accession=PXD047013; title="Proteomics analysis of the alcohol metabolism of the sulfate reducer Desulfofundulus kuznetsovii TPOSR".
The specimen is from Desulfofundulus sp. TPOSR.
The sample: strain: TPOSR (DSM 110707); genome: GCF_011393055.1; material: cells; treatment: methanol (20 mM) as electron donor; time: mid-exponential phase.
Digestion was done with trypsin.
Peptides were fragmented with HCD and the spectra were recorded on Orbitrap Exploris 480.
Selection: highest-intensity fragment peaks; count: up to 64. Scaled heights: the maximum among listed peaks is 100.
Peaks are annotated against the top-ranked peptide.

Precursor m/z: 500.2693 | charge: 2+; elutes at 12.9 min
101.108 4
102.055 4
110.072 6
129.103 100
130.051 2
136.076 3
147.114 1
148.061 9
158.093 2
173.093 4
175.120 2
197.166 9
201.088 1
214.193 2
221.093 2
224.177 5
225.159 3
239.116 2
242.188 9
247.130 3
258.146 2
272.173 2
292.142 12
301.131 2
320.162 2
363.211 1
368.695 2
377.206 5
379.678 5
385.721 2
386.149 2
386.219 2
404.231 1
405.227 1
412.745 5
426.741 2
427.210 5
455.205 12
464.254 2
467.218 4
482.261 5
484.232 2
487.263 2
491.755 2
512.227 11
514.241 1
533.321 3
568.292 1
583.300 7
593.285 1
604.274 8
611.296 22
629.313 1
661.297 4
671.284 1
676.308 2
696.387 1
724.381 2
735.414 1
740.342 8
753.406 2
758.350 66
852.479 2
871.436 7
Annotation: 148.061 (y1), 247.130 (y2), 467.218 (y4), 604.274 (y5), 661.297 (y6), 758.350 (y7), 379.678 (y7²⁺), 871.436 (y8), 242.188 (b2), 533.321 (b5), 696.387 (b6), 753.406 (b7), 377.206 (b7²⁺), 852.479 (b8), 426.741 (b8²⁺), 130.051 (y1-H2O), 740.342 (y7-H2O), 224.177 (b2-H2O), 225.159 (b2-NH3), 368.695 (b7-NH3²⁺), 101.108 (a1), 214.193 (a2), 491.755 (prec-NH3²⁺), 221.093 (int YG), 292.142 (int PGH), 301.131 (int HY), 320.162 (int YGV), 405.227 (int LPGH), 455.205 (int PGHY), 512.227 (int PGHYG), 611.296 (int PGHYGV), 102.055 (Imm-E), 110.072 (Imm-H), 136.076 (Imm-Y)
Candidate peptides:
  KLPGHYGVE: 0.99
Formula: C46H70N12O13 | Mass error: +5.5 ppm | Intensity explained: 57% | Backbone bonds with an ion: 8 of 8 | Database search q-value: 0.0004 | Observed mass: 998.524 Da | Residues whose order the peaks leave open: none